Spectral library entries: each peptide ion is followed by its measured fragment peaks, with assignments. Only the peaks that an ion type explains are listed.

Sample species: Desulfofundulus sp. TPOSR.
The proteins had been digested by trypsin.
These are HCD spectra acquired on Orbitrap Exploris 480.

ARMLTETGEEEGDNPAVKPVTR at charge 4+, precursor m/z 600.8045
{102.055, 545} imm. E,{159.077, 133} internal TG,{169.134, 608} internal PV-CO,{175.120, 133} y_1+,{187.073, 222} internal GE,{197.129, 461} internal PV,{434.275, 445} y_8++,{472.289, 741} y_4+,
{491.297, 369} y_9++,{548.809, 116} y_10++,{555.306, 108} b_5-H2O+,{573.318, 246} b_5+,{577.322, 999} y_11++,{632.834, 211} y_12-H2O++,{641.844, 644} y_12++,{697.858, 210} y_13-NH3++,
{699.453, 196} y_6+,{702.363, 610} b_6+,{706.363, 624} y_13++,{770.885, 146} y_14++,{799.398, 302} y_15++,{803.414, 252} b_7+,{860.432, 408} b_8+,{867.544, 419} y_8+,
{989.466, 318} b_9+
Estimated confidence: secure